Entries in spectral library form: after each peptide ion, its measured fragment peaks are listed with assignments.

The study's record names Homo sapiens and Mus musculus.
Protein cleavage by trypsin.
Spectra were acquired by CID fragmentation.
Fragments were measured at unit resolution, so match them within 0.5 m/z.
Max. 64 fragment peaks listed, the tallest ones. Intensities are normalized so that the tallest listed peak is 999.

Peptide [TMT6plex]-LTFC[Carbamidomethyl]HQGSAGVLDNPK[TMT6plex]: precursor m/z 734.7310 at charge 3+
1) pk 230.26 58
2) pk 343.28 62 "b1"
3) pk 376.22 271 "y1"
4) pk 377.37 93 "y1 isotope"
5) pk 402.35 55
6) pk 444.89 65 "b5++"
7) pk 447.27 86
8) pk 472.21 55
9) pk 473.30 498 "y2"
10) pk 508.99 345 "b6++"
11) pk 537.17 105 "b7++"
12) pk 558.78 64
13) pk 571.75 120 "b8-H2O++"
14) pk 580.75 141 "b8++"
15) pk 587.32 420 "y3"
16) pk 592.31 57
17) pk 607.65 547
18) pk 616.84 355
19) pk 635.98 97 "b10-H2O++"
20) pk 644.93 643 "b10++"
21) pk 658.28 64 "y11++"
22) pk 680.36 298
23) pk 685.51 70
24) pk 686.53 59
25) pk 691.41 103
26) pk 694.59 999 "b11++"
27) pk 698.12 64
28) pk 699.08 61
29) pk 702.64 690 "y4"
30) pk 704.21 88
31) pk 713.16 110
32) pk 714.14 56
33) pk 715.95 57
34) pk 717.10 141
35) pk 718.72 68
36) pk 722.54 232
37) pk 723.29 390
38) pk 725.43 129
39) pk 726.41 93
40) pk 729.06 202 "prec-H2O+++"
41) pk 750.96 394 "b12++"
42) pk 751.86 119
43) pk 776.25 72
44) pk 798.25 56
45) pk 799.47 72 "b13-H2O++"
46) pk 808.57 739 "b13++"
47) pk 815.37 393 "y5"
48) pk 816.22 125 "y5 isotope"
49) pk 851.94 110
50) pk 856.58 85 "b14-H2O++"
51) pk 857.48 97
52) pk 865.36 402 "b14++"
53) pk 866.12 402
54) pk 877.88 112
55) pk 878.51 121
56) pk 888.49 144 "b5"
57) pk 897.01 63
58) pk 910.53 92
59) pk 913.57 115
60) pk 914.39 172 "y6 or b15++"
61) pk 971.53 254 "y7"
62) pk 972.80 59
63) pk 1042.64 78 "y8"
64) pk 1186.63 88 "y10"
Est. probability: 99%

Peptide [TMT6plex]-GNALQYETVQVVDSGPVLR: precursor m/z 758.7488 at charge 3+
1) pk 288.28 47 "y2"
2) pk 442.14 48
3) pk 484.22 390 "y4"
4) pk 485.18 163 "y4 isotope"
5) pk 503.32 23
6) pk 527.27 20
7) pk 541.27 353 "y5"
8) pk 542.33 95 "y5 isotope"
9) pk 543.21 22
10) pk 544.45 45
11) pk 545.12 23
12) pk 553.68 30
13) pk 554.50 31
14) pk 569.09 24
15) pk 582.67 28
16) pk 583.42 24
17) pk 594.45 366 "b9-H2O++"
18) pk 595.56 68
19) pk 603.41 141 "b9++"
20) pk 628.44 120 "y6"
21) pk 629.60 25 "y6 isotope"
22) pk 667.77 86 "b10++"
23) pk 708.24 34
24) pk 713.35 37 "b5"
25) pk 714.47 21 "b5 isotope"
26) pk 717.40 999
27) pk 726.44 21
28) pk 727.34 21
29) pk 728.09 24
30) pk 743.28 168 "y7"
31) pk 744.45 118
32) pk 747.07 59
33) pk 748.03 21
34) pk 750.63 20
35) pk 766.79 398 "b12++"
36) pk 824.13 113 "b13++"
37) pk 825.00 49
38) pk 842.42 186 "y8"
39) pk 843.45 123 "y8 isotope"
40) pk 844.69 23
41) pk 858.68 26
42) pk 867.90 767 "b14++"
43) pk 879.26 23
44) pk 886.89 150 "b15-H2O++"
45) pk 887.52 242
46) pk 888.54 22
47) pk 895.71 51
48) pk 896.69 140
49) pk 941.62 63 "y9"
50) pk 942.57 44 "y9 isotope"
51) pk 985.54 21
52) pk 994.56 81 "y18++"
53) pk 1005.46 29 "b7"
54) pk 1006.79 29
55) pk 1041.80 27
56) pk 1051.06 250
57) pk 1062.68 23
58) pk 1069.52 68 "y10"
59) pk 1070.52 41 "y10 isotope"
60) pk 1106.46 31 "b8"
61) pk 1205.51 127 "b9"
62) pk 1206.51 116 "b9 isotope"
63) pk 1207.64 23
64) pk 1333.35 31
Est. probability: 99%

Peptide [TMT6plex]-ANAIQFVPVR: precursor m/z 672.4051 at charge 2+
1) pk 230.33 291
2) pk 273.30 111
3) pk 301.23 192 "b1"
4) pk 354.17 317 "y3-NH3"
5) pk 371.13 394 "y3"
6) pk 385.82 136
7) pk 415.18 151 "b2"
8) pk 433.10 84
9) pk 458.15 205 "a3"
10) pk 470.50 155
11) pk 475.16 113
12) pk 476.62 137
13) pk 486.19 402 "b3"
14) pk 538.76 102
15) pk 539.67 112
16) pk 547.39 86
17) pk 548.04 83
18) pk 571.55 90
19) pk 574.36 90
20) pk 599.27 366 "b4"
21) pk 600.56 102
22) pk 616.33 78
23) pk 617.28 215 "y5"
24) pk 622.30 437
25) pk 623.53 90
26) pk 639.44 81
27) pk 652.24 153
28) pk 654.81 102
29) pk 655.91 133
30) pk 657.30 140
31) pk 658.89 105
32) pk 660.62 474
33) pk 663.69 999 "prec-H2O++"
34) pk 665.01 80
35) pk 666.46 234
36) pk 695.76 264
37) pk 726.46 105
38) pk 727.49 567 "b5"
39) pk 735.68 114
40) pk 745.49 451 "y6"
41) pk 770.32 108
42) pk 782.78 120
43) pk 800.71 77
44) pk 808.03 90
45) pk 852.66 83
46) pk 858.63 310 "y7"
47) pk 874.50 755 "b6"
48) pk 875.39 161 "b6 isotope"
49) pk 915.50 125
50) pk 929.44 312 "y8"
51) pk 930.55 93 "y8 isotope"
52) pk 945.44 104
53) pk 973.55 897 "b7"
54) pk 974.53 282 "b7 isotope"
55) pk 1043.44 453 "y9"
56) pk 1044.39 155 "y9 isotope"
57) pk 1114.83 166
58) pk 1169.63 212 "b9"
59) pk 1170.44 119 "b9 isotope"
60) pk 1185.50 282
61) pk 1186.57 355
62) pk 1187.39 251
63) pk 1188.53 291
64) pk 1189.51 371
Est. probability: 99%

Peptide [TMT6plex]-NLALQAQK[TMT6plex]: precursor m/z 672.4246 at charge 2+
1) pk 230.09 212
2) pk 316.25 121 "a1"
3) pk 344.21 363 "b1"
4) pk 345.38 38
5) pk 376.26 305 "y1"
6) pk 377.19 50 "y1 isotope"
7) pk 429.25 172 "a2"
8) pk 457.22 403 "b2"
9) pk 458.29 72 "b2 isotope"
10) pk 487.34 54 "y2-NH3"
11) pk 500.35 56 "a3"
12) pk 504.30 289 "y2"
13) pk 528.27 745 "b3"
14) pk 559.43 36
15) pk 575.27 498 "y3"
16) pk 576.22 91 "y3 isotope"
17) pk 593.55 57
18) pk 595.01 39
19) pk 613.46 43 "a4"
20) pk 614.69 41
21) pk 641.34 685 "b4"
22) pk 642.62 70
23) pk 649.49 62
24) pk 651.25 89
25) pk 658.47 55
26) pk 659.18 42
27) pk 660.42 58
28) pk 663.05 55
29) pk 663.81 999 "prec-H2O++"
30) pk 664.88 89
31) pk 685.19 65
32) pk 686.57 98
33) pk 703.36 435 "y4"
34) pk 704.51 93 "y4 isotope"
35) pk 741.47 47 "a5"
36) pk 769.27 280
37) pk 769.92 55
38) pk 770.70 58
39) pk 816.51 453 "y5"
40) pk 817.66 92 "y5 isotope"
41) pk 820.59 48
42) pk 821.78 40
43) pk 840.58 286 "b6"
44) pk 841.98 46
45) pk 858.24 40
46) pk 887.56 599 "y6"
47) pk 888.42 136 "y6 isotope"
48) pk 889.35 44
49) pk 940.51 35 "a7"
50) pk 968.51 161 "b7"
51) pk 969.44 104 "b7 isotope"
52) pk 986.50 55
53) pk 1000.67 266 "y7"
54) pk 1001.67 71 "y7 isotope"
55) pk 1097.69 40
56) pk 1114.52 151
57) pk 1115.68 82
58) pk 1169.52 67
59) pk 1171.60 45
60) pk 1185.48 134
61) pk 1186.59 372
62) pk 1187.60 256
63) pk 1188.66 253
64) pk 1189.59 208
Est. probability: 99%